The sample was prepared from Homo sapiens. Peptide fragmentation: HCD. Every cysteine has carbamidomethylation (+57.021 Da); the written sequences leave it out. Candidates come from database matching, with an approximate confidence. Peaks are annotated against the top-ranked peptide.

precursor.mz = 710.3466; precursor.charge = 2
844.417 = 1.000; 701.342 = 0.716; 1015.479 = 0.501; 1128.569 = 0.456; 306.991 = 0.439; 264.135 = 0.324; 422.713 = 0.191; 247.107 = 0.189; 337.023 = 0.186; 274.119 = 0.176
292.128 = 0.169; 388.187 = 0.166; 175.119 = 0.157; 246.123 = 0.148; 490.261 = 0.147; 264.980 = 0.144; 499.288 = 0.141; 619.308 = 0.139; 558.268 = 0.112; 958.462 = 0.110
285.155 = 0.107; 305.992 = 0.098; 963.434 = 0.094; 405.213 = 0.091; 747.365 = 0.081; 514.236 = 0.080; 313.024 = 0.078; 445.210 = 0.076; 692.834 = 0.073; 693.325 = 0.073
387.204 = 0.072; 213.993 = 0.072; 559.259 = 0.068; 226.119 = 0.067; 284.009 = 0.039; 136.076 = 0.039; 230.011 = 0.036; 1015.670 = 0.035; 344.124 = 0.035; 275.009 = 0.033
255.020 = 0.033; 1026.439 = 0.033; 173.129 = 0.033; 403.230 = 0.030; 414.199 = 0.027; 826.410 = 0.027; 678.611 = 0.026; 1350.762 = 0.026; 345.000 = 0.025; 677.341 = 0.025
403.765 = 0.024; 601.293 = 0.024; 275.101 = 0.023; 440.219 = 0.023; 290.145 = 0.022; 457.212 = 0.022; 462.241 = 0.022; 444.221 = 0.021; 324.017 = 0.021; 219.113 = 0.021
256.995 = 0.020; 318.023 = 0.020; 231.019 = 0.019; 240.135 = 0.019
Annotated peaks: y1 at 175.12, y2 at 290.15, y3 at 403.23, y4 at 490.26, y5 at 619.31, y6 at 747.37, y7 at 844.42, y7^2 at 422.71, y8 at 958.46, y9 at 1015.48, y10 at 1128.57, b2 at 292.13, b3 at 405.21, b4 at 462.24, y5-H2O at 601.29, y7-H2O at 826.41, y7-NH3^2 at 414.20, b2-H2O at 274.12, b2-NH3 at 275.10, b3-H2O at 387.20, b3-NH3 at 388.19, b4-H2O at 444.22, b4-NH3 at 445.21, b5-H2O at 558.27, b5-NH3 at 559.26, a2 at 264.14, precursor-H2O^2 at 701.34, int. PQ at 226.12, int. LGN at 285.16, Imm-Y at 136.08
Top candidate: QYLGNPQESLDR (almost certain, 99%)
Molecular formula: C60H94N18O22
Error: -0.3 ppm
Bond coverage: 10 of 11
Protein's organism: Homo sapiens
Neutral mass: 1418.679 Da